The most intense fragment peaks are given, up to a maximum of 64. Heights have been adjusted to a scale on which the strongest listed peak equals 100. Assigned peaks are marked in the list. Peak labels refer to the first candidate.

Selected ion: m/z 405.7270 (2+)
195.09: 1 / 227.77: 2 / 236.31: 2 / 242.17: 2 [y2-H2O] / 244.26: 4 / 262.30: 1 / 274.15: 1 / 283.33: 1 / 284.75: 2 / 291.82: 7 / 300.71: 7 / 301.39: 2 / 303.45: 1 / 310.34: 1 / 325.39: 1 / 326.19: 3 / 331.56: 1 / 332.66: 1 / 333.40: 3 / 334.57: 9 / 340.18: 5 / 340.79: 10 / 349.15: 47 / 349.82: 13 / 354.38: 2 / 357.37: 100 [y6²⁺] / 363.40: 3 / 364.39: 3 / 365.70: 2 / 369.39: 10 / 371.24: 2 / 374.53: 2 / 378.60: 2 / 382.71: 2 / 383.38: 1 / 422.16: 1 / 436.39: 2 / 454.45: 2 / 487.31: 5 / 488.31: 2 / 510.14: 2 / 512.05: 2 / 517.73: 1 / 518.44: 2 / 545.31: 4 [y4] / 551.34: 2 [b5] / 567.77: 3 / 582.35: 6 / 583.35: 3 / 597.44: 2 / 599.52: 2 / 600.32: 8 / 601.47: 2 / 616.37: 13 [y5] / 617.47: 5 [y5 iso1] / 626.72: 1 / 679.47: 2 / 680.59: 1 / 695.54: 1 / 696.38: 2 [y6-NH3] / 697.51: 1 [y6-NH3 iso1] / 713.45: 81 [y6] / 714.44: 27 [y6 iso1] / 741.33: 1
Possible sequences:
1. PPAREQL - 99%
Modified residues: none
Monoisotopic mass: 809.4396 Da
Matched intensity: 54%
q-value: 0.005
Observed mass: 809.439 Da
Residues whose order the peaks leave open: R4-E5, Q6-L7

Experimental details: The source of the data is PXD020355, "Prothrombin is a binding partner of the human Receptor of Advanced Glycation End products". The origin of the sample is Homo sapiens. Sample conditions: material: plasma; extract: pull-down eluate, SDS-PAGE gel band, trypsin and chymotrypsin in-gel digest; fraction: gel spot 14. Digestion protease: chymotrypsin. These are CID spectra acquired on LTQ Orbitrap. MS2 resolution: low (0.5 m/z tolerance).